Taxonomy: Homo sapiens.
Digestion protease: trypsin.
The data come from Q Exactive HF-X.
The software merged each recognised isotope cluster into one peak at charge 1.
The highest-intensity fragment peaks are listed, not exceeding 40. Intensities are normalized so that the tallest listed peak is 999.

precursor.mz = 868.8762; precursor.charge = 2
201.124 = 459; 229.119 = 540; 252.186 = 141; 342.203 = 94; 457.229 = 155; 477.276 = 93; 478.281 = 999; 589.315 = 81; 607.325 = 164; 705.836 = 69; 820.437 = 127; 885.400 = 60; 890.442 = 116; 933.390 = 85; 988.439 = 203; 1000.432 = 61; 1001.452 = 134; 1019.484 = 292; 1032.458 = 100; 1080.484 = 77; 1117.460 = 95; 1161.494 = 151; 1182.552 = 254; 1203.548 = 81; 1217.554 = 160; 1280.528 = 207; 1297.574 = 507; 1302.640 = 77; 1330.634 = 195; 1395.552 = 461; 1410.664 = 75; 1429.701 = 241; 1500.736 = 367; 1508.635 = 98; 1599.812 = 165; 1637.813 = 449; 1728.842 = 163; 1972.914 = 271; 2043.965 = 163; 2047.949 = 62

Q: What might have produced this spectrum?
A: DIIDYES(+79.97)DVEPETK(+4.03), probability 99%

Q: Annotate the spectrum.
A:
252.19 → y2+
478.28 → y4+
607.33 → y5+
1117.46 → y9+
1280.53 → y10+
1395.55 → y11+
1508.64 → y12+
229.12 → b2+
342.20 → b3+
457.23 → b4+
589.32 → y5-H2O+
890.44 → y8-H3PO4+
1019.48 → y9-H3PO4+
1182.55 → y10-H3PO4+
1297.57 → y11-H3PO4+
1410.66 → y12-H3PO4+
705.84 → y12-H3PO4++
933.39 → b8-H3PO4+
1032.46 → b9-H3PO4+
1161.49 → b10-H3PO4+
201.12 → a2+

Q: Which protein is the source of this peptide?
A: DNA annealing helicase and endonuclease ZRANB3 (ZRANB3, Q5FWF4), residues 563 to 576.

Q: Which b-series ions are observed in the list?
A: b2, b3 and b4.

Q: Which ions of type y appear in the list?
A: y2, y4, y5, y9, y10, y11 and y12.

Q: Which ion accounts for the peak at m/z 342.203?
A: Ion b3+ is the peak at m/z 342.203: the first 3 residues (DII), charge 1+.